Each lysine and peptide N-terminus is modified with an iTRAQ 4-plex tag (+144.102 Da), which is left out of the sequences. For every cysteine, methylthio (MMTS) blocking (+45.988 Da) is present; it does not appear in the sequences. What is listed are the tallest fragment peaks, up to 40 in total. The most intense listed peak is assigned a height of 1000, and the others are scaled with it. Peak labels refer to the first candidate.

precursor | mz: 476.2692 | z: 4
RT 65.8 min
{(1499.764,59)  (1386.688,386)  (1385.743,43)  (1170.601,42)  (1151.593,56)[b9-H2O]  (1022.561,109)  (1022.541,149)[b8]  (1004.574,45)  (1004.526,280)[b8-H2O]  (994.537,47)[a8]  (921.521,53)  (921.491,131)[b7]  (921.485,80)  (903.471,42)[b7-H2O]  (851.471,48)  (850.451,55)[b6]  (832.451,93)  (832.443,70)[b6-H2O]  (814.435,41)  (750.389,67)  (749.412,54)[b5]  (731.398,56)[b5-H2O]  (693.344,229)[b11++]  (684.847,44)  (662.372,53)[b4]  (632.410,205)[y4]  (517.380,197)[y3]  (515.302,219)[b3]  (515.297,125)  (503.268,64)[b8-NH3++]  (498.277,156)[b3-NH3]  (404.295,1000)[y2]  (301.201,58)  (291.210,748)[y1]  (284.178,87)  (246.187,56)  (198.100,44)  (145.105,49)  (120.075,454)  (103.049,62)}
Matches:
- RVDFSTATFTDILK (confidence 0.99)
Formula: C81[13C]6H140N20[15N]2O25; Explained intensity: 65%; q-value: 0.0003; Neutral mass: 1901.048 Da; Stretches of unproven order: R1-D3, F9-T10

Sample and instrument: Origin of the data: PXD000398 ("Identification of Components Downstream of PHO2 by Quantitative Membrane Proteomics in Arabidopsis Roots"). The sample under study is from Arabidopsis thaliana. Sample details: material: root; fraction: SCX fraction 48. Peptides were generated by digestion with trypsin. The instrument was TripleTOF 5600.